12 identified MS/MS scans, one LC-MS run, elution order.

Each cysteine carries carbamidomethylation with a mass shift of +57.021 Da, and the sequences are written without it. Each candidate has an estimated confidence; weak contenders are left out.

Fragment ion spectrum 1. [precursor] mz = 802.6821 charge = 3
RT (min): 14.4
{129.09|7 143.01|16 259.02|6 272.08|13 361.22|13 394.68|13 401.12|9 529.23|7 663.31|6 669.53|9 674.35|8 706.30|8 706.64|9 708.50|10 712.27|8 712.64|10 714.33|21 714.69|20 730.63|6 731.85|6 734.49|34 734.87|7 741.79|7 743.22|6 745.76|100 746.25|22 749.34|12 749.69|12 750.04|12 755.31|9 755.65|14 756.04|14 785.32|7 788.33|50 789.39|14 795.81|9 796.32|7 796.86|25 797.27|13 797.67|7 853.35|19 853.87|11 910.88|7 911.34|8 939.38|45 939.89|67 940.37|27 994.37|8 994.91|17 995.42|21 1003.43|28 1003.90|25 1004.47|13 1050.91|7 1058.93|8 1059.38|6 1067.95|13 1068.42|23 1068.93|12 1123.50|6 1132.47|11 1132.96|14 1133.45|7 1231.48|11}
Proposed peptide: AAEEQGDDQDSEKSKPAGSDGER
ID confidence: almost certain
Other contenders: -
Modifications: none | Protein: Heterogeneous nuclear ribonucleoprotein U-like protein 2 (HNRNPUL2, Q1KMD3)
Fragment ions: y3 = 361.22, y8 = 788.33, y8++ = 394.68, y10 = 1003.43, y13++ = 674.35, y14++ = 731.85, y15++ = 795.81, y16++ = 853.35, y17++ = 911.34, y18++ = 939.89, y19++ = 1003.90, y19+++ = 669.53, y20++ = 1068.42, y20+++ = 712.64, y21++ = 1132.96, y21+++ = 755.65, b2 = 143.01, b3 = 272.08, b4 = 401.12, b5 = 529.23, b10 = 1059.38, b14++ = 745.76, y19-H2O++ = 994.37, y20-H2O++ = 1058.93, y21-H2O++ = 1123.50, p-H2O+++ = 796.86, y8 isotope = 789.39

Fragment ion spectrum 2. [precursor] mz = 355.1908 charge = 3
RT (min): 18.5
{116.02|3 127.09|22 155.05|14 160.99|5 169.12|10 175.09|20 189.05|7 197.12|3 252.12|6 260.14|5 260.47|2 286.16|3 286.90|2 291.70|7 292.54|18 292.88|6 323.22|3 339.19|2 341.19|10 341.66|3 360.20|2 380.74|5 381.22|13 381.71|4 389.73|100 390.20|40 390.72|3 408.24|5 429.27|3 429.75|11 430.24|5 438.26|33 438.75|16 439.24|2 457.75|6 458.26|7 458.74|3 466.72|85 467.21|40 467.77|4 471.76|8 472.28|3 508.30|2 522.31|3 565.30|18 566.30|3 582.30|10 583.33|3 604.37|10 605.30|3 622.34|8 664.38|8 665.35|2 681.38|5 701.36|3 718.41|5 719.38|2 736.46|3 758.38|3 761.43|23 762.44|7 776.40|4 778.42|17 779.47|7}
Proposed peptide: MGPPVGGHRR
ID confidence: almost certain
Other contenders: -
Modifications: none | Protein: Heterogeneous nuclear ribonucleoprotein L (HNRNPL, P14866)
Fragment ions: y1 = 175.09, y5 = 582.30, y6 = 681.38, y6++ = 341.19, y7 = 778.42, y7++ = 389.73, y8++ = 438.26, y8+++ = 292.54, y9++ = 466.72, b2 = 189.05, b3 = 286.16, y5-NH3 = 565.30, y7-NH3 = 761.43, y5-NH3 isotope = 566.30, y5 isotope = 583.33, y7-NH3 isotope = 762.44, y7 isotope = 779.47

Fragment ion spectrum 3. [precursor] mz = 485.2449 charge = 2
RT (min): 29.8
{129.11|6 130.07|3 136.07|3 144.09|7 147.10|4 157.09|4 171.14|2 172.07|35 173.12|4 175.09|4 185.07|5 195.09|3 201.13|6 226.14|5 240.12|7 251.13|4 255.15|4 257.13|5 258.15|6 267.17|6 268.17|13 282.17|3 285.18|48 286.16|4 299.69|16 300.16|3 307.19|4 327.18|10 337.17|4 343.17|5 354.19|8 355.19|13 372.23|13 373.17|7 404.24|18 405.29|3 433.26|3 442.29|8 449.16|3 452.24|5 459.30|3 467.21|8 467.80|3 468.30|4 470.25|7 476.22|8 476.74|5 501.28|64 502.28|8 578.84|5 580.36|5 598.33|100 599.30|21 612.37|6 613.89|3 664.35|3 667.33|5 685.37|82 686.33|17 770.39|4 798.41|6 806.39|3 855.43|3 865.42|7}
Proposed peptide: NGLSPPPCK
ID confidence: almost certain
Other contenders: -
Modifications: only the fixed ones | Protein: Epithelial splicing regulatory protein 1 (ESRP1, Q6NXG1)
Fragment ions: y1 = 147.10, y2 = 307.19, y3 = 404.24, y4 = 501.28, y5 = 598.33, y5++ = 299.69, y6 = 685.37, y7 = 798.41, y8 = 855.43, b2 = 172.07, b3 = 285.18, b4 = 372.23, y1-H2O = 129.11, y5-H2O = 580.36, y6-H2O = 667.33, b3-H2O = 267.17, b3-NH3 = 268.17, b4-H2O = 354.19, b4-NH3 = 355.19, b5-NH3 = 452.24, b8-NH3 = 806.39, a2 = 144.09, a3 = 257.13, y3 isotope = 405.29, y4 isotope = 502.28, y5 isotope = 599.30, y6 isotope = 686.33

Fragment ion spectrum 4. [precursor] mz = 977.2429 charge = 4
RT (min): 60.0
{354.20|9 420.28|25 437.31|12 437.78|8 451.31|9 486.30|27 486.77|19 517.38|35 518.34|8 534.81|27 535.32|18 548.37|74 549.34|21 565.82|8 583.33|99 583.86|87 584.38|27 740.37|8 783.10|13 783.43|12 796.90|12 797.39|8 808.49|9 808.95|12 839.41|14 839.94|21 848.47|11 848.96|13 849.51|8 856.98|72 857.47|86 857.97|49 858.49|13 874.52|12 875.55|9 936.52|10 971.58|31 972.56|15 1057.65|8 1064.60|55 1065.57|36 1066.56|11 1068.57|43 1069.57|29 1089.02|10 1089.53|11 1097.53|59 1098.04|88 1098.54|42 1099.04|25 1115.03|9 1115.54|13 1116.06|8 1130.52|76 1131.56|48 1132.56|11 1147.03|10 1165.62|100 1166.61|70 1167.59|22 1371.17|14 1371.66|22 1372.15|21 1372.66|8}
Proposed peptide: GSYNRAPQQQPPPQQPPPPQPPPQQPPPPPSYSPAR
ID confidence: highly likely
Other contenders: -
Modifications: none | Protein: Heterogeneous nuclear ribonucleoprotein U-like protein 1 (HNRNPUL1, Q9BUJ2)
Fragment ions: y9 = 971.58, y9++ = 486.30, y10 = 1068.57, y10++ = 534.81, y11 = 1165.62, y11++ = 583.33, y15++ = 808.49, y16++ = 856.98, y21++ = 1115.54, b10 = 1130.52, b10++ = 565.82, b15++ = 839.41, b17++ = 936.52, b20++ = 1098.04, b25++ = 1371.66, y8 or b8 = 874.52, y9 isotope = 972.56, y10 isotope = 1069.57, b10 isotope = 1131.56, y11 isotope = 1166.61

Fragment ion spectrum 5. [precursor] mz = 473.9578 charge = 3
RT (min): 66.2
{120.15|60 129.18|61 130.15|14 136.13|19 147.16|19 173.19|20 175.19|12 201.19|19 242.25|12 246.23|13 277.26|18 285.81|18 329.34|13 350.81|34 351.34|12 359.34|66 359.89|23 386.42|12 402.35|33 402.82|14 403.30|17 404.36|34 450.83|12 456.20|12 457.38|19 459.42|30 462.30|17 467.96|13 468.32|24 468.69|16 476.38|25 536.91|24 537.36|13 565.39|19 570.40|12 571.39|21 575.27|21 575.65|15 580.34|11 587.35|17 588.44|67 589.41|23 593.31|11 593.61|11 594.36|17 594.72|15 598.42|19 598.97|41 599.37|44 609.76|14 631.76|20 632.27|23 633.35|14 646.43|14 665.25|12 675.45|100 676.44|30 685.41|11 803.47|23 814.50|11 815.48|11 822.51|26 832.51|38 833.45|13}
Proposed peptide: KLKEVFSIAGTVK
ID confidence: almost certain
Other contenders: -
Modifications: none | Protein: Myelin expression factor 2 (MYEF2, Q9P2K5)
Fragment ions: y1 = 147.16, y2 = 246.23, y4 = 404.36, y6 = 588.44, y7 = 675.45, y8 = 822.51, y12++ = 646.43, b2 = 242.25, b5 = 598.42, b7 = 832.51, b10++ = 537.36, y1-H2O = 129.18, b7-H2O = 814.50, a5 or y6-H2O = 570.40, p-H2O+++ = 468.32, imm. F = 120.15, y6 isotope = 589.41, y7 isotope = 676.44, b7 isotope = 833.45

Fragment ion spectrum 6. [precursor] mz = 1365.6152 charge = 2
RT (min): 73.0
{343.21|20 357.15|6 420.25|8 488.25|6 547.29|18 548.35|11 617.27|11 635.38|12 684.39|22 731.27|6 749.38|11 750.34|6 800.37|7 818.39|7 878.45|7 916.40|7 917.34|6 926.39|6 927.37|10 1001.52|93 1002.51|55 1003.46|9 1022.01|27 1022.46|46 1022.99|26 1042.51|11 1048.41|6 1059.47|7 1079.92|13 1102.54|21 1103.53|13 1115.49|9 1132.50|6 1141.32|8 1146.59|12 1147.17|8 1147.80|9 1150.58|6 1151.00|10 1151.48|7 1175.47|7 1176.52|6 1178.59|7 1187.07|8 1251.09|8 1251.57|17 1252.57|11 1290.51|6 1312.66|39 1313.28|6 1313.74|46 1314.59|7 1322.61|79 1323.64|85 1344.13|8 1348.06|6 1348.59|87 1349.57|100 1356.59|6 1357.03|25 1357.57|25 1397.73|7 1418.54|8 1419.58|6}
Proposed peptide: TEEAAADGGGGMQNEPLTPGYHGFPAR
ID confidence: almost certain
Other contenders: -
Modifications: none | Protein: Isoform 6 of RNA binding protein fox-1 homolog 2 (RBFOX2, O43251-6)
Fragment ions: y3 = 343.21, y5 = 547.29, y6 = 684.39, y9 = 1001.52, y10 = 1102.54, y12 = 1312.66, y20++ = 1022.46, y22++ = 1115.49, y23++ = 1151.00, b11 = 916.40, b13 = 1175.47, b15 = 1418.54, p-H2O++ = 1356.59, p-NH3++ = 1357.57, y9 isotope = 1002.51, y10 isotope = 1103.53, b13 isotope = 1176.52, b15 isotope = 1419.58

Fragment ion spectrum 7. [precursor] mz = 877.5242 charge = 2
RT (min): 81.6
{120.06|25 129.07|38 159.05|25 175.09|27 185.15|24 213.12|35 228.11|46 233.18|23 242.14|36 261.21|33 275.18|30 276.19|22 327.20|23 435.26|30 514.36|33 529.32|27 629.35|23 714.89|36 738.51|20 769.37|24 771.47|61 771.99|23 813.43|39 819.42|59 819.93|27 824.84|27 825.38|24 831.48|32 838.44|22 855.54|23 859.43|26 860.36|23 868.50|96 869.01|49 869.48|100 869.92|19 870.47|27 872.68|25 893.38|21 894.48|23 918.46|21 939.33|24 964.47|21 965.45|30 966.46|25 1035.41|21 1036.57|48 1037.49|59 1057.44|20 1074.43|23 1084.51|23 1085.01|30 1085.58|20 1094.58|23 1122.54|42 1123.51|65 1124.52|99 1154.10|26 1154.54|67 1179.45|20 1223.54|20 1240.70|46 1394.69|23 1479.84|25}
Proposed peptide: VILTSPLIRDELEKK
ID confidence: highly likely
Other contenders: -
Modifications: none | Protein: Spermatid perinuclear RNA-binding protein (STRBP, Q96SI9)
Fragment ions: y2 = 275.18, y10 = 1240.70, y12++ = 714.89, y13++ = 771.47, b2 = 213.12, b5 = 514.36, b13 = 1479.84, y1-H2O = 129.07, y5-NH3 = 629.35, a2 = 185.15, p-H2O++ = 868.50, p-NH3++ = 869.48

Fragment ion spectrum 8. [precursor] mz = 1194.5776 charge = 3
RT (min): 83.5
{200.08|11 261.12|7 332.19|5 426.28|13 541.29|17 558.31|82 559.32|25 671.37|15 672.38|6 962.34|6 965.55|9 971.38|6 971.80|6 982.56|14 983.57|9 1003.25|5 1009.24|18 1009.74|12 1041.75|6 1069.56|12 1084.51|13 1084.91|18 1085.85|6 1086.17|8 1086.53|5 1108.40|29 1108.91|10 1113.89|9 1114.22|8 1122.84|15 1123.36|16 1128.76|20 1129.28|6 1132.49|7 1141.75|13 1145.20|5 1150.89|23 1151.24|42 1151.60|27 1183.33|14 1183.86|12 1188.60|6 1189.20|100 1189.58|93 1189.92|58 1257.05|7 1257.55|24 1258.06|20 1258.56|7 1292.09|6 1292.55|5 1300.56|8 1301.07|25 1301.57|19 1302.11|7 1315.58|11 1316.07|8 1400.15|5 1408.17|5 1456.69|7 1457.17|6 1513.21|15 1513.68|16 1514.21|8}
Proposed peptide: AQQGPSAQGKPTYFREEEEEIHSPTLLPEAQN
ID confidence: highly likely
Other contenders: -
Modifications: none | Protein: Protein lin-28 homolog A (LIN28A, Q9H9Z2)
Fragment ions: y2 = 261.12, y3 = 332.19, y5 = 558.31, y6 = 671.37, y9 = 982.56, y10 = 1069.56, y22++ = 1315.58, y24++ = 1408.17, b2 = 200.08, b12 = 1151.60, b22++ = 1257.05, b23++ = 1301.07, b25++ = 1400.15, b26++ = 1456.69, b27++ = 1513.21, b27+++ = 1009.24, b29+++ = 1084.51, b31+++ = 1150.89, y9-NH3 = 965.55, y11-NH3 = 1189.58, y5-NH3 or a6 = 541.29, y5 isotope = 559.32, y6 isotope = 672.38, y9 isotope = 983.57

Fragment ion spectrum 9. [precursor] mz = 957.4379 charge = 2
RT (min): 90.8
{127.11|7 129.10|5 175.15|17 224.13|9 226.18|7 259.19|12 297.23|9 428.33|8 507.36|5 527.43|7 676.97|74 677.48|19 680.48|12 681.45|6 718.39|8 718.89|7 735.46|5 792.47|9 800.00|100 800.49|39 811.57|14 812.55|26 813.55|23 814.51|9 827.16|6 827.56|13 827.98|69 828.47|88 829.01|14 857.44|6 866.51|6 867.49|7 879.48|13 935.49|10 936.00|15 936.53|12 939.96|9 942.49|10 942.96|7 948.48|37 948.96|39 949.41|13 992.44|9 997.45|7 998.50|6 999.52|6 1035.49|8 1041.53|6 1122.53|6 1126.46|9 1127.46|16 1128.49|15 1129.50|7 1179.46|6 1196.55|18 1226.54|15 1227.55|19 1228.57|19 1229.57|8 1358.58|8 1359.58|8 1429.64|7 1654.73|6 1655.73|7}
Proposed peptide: SIDMDRGFLSGPMGSGMR
ID confidence: almost certain
Other contenders: -
Modifications: none | Protein: Myelin expression factor 2 (MYEF2, Q9P2K5)
Fragment ions: y1 = 175.15, y5 = 507.36, y7 = 735.46, y8 = 792.47, y9 = 879.48, y10 = 992.44, y12 = 1196.55, y13++ = 676.97, y15++ = 800.00, y16++ = 857.44, b6 = 718.39, b9 = 1035.49, p-H2O++ = 948.48

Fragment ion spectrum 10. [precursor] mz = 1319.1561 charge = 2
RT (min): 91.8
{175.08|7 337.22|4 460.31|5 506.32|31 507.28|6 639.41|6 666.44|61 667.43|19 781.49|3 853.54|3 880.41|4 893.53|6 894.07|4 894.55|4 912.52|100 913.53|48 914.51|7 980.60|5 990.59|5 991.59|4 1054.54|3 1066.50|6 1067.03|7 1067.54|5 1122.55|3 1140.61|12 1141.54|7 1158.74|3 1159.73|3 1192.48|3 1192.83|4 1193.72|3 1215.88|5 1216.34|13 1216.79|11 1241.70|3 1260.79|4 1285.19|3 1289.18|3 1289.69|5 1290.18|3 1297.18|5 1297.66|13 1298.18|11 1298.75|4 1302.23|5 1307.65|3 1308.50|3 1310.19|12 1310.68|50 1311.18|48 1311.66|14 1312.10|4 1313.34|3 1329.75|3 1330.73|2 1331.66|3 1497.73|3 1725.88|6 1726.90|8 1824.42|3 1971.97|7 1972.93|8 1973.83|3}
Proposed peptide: [Acetyl]-SYGRPPPDVEGMTSLKVDNLTYR
ID confidence: highly likely
Other contenders: -
Modifications: acetylation on the N-terminus | Protein: Serine/arginine-rich splicing factor 2 (SRSF2, Q01130)
Fragment ions: y1 = 175.08, y5 = 666.44, y6 = 781.49, y7 = 880.41, y13 = 1497.73, y15 = 1725.88, b4 = 506.32, b8 = 912.52, b10 = 1140.61, b18 = 1971.97, y8-H2O = 990.59, b10-H2O = 1122.55, p-H2O++ = 1310.19, b4 isotope = 507.28, y5 isotope = 667.43, b8 isotope = 913.53, b10 isotope = 1141.54, y15 isotope = 1726.90, b18 isotope = 1972.93

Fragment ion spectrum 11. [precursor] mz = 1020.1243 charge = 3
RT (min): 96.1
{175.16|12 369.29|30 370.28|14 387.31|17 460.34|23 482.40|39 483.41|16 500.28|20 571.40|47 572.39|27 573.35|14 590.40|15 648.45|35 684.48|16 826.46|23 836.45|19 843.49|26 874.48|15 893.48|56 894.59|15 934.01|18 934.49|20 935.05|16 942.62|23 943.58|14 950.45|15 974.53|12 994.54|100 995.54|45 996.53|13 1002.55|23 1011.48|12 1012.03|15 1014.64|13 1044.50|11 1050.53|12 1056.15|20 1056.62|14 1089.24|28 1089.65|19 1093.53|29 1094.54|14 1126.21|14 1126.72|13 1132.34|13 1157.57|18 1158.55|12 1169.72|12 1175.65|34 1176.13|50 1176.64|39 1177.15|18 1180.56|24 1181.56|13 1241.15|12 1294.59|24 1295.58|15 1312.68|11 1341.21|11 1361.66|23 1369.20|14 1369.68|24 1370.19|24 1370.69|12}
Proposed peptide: IGSSNMGPVGSGISGGMGSMNSVTGGMGMGLDR
ID confidence: highly likely
Other contenders: -
Modifications: none | Protein: Myelin expression factor 2 (MYEF2, Q9P2K5)
Fragment ions: y1 = 175.16, y4 = 460.34, y6 = 648.45, y8 = 836.45, y9 = 893.48, y10 = 994.54, y11 = 1093.53, y12 = 1180.56, y13 = 1294.59, b6 = 590.40, b9 = 843.49, b12 = 1044.50, b13 = 1157.57, y20-H2O++ = 942.62, b9-NH3 = 826.46, b22-H2O++ = 974.53, y9 isotope = 894.59, y10 isotope = 995.54, y11 isotope = 1094.54, b13 isotope = 1158.55, y12 isotope = 1181.56, y13 isotope = 1295.58

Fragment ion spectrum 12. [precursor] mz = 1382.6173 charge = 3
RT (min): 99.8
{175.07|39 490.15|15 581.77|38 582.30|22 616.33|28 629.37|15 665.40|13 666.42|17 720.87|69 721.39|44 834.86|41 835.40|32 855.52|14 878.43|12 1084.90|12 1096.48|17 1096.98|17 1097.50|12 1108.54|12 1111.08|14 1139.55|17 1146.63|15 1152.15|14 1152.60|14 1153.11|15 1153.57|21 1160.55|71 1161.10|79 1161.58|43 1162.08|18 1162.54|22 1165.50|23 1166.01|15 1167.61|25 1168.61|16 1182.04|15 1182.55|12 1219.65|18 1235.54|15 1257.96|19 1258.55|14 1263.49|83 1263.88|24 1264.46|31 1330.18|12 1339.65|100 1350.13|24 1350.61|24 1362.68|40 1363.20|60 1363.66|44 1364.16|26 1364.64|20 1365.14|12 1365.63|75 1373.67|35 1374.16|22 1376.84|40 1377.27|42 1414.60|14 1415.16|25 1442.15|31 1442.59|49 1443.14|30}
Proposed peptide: SAAEMYGSVTEHPSPSPLLSSSFDLDYDFQRDYYDR
ID confidence: highly likely
Other contenders: -
Modifications: none | Protein: Heterogeneous nuclear ribonucleoproteins C1/C2 (HNRNPC, P07910)
Fragment ions: y1 = 175.07, y4 = 616.33, y8++ = 581.77, y10++ = 720.87, y12++ = 834.86, y17++ = 1096.48, y18++ = 1153.11, y20++ = 1257.96, y22++ = 1350.13, y24++ = 1442.59, y30+++ = 1165.50, y31+++ = 1219.65, y34+++ = 1330.18, b5 = 490.15, b12 = 1263.49, b23++ = 1182.04, b31+++ = 1139.55, b9-H2O = 878.43, a12 = 1235.54, b22++ or b11-H2O = 1108.54, p-H2O+++ = 1376.84

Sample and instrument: The specimen is from Homo sapiens. The protease used was trypsin. Precursors were fragmented using HCD; instrument: Orbitrap Fusion Lumos. Low-resolution MS/MS; allow 0.5 m/z on fragment masses.